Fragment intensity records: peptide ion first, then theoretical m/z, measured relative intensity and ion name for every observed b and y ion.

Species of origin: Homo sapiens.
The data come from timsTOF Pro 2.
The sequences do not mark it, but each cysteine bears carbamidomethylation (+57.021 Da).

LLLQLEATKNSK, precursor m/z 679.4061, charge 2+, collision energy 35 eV
227.175, 61.87 (b2) | 340.259, 76.27 (b3) | 348.188, 38.99 (y3) | 468.318, 69.48 (b4) | 476.283, 50.00 (y4) | 577.330, 37.28 (y5) | 581.402, 50.00 (b5) | 648.367, 88.13 (y6)
710.445, 17.80 (b6) | 777.410, 100.00 (y7) | 781.482, 24.57 (b7) | 882.529, 47.46 (b8) | 890.494, 61.87 (y8) | 1010.624, 28.81 (b9) | 1018.553, 43.21 (y9) | 1131.637, 33.89 (y10)

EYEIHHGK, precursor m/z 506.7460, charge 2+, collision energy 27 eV
341.193, 100.00 (y3) | 478.252, 82.13 (y4) | 591.336, 79.98 (y5) | 672.299, 41.06 (b5) | 720.379, 68.41 (y6) | 809.358, 73.68 (b6) | 883.442, 26.32 (y7)

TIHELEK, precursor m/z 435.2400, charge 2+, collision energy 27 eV
276.155, 7.75 (y2) | 352.198, 8.73 (b3) | 389.239, 7.42 (y3) | 481.241, 24.38 (b4) | 518.282, 19.60 (y4) | 594.325, 3.63 (b5) | 655.341, 100.00 (y5) | 723.367, 6.26 (b6)
768.425, 11.36 (y6)

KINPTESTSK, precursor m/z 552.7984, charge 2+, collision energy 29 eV
242.186, 21.25 (b2) | 356.229, 20.00 (b3) | 422.225, 20.42 (y4) | 551.267, 24.17 (y5) | 554.330, 47.92 (b5) | 652.315, 31.25 (y6) | 683.372, 40.84 (b6) | 749.368, 27.49 (y7)
770.404, 12.50 (b7) | 863.411, 100.00 (y8) | 871.452, 13.75 (b8) | 958.484, 10.42 (b9) | 976.495, 30.42 (y9)

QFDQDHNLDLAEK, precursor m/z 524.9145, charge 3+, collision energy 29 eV
276.155, 32.74 (y2) | 347.193, 63.04 (y3) | 391.161, 32.13 (b3) | 443.178, 70.31 (b7++) | 460.277, 66.06 (y4) | 470.248, 39.40 (y8++) | 519.220, 12.73 (b4) | 527.762, 65.48 (y9++)
575.304, 13.33 (y5) | 591.791, 33.94 (y10++) | 634.247, 6.06 (b5) | 649.294, 40.60 (b11++) | 649.305, 100.00 (y11++) | 688.388, 28.49 (y6) | 722.839, 87.89 (y12++) | 771.306, 14.55 (b6)
802.430, 54.54 (y7) | 885.349, 27.88 (b7) | 939.489, 29.10 (y8) | 1054.516, 16.37 (y9) | 1297.602, 18.79 (y11)

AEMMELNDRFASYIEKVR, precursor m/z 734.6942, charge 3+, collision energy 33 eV
332.127, 26.56 (b3) | 402.282, 29.15 (y3) | 447.756, 33.15 (y7++) | 463.168, 30.00 (b4) | 483.274, 21.42 (y8++) | 531.325, 32.57 (y4) | 545.736, 26.00 (b9++) | 592.211, 16.58 (b5)
644.409, 23.14 (y5) | 654.789, 20.86 (b11++) | 692.373, 13.43 (y11++) | 698.305, 7.14 (b12++) | 705.295, 10.28 (b6) | 749.394, 27.71 (y12++) | 805.936, 56.01 (y13++) | 819.338, 13.43 (b7)
870.457, 46.85 (y14++) | 894.504, 6.57 (y7) | 900.900, 14.86 (b15++) | 934.365, 13.43 (b8) | 935.978, 44.85 (y15++) | 965.541, 8.57 (y8) | 1001.498, 100.00 (y16++) | 1066.019, 14.86 (y17++)
1112.610, 11.15 (y9)

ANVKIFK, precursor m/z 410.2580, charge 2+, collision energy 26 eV
285.156, 29.61 (b3) | 294.181, 35.91 (y2) | 407.265, 23.79 (y3) | 413.251, 26.71 (b4) | 526.335, 64.55 (b5) | 535.360, 100.00 (y4) | 634.429, 89.31 (y5) | 673.403, 47.58 (b6)
748.472, 23.79 (y6)

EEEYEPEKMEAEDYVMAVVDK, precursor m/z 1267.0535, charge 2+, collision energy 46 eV
361.208, 83.35 (y3) | 662.354, 44.87 (y6) | 761.423, 33.33 (y7) | 1034.431, 52.59 (b8) | 1165.472, 100.00 (b9) | 1168.555, 58.98 (y10)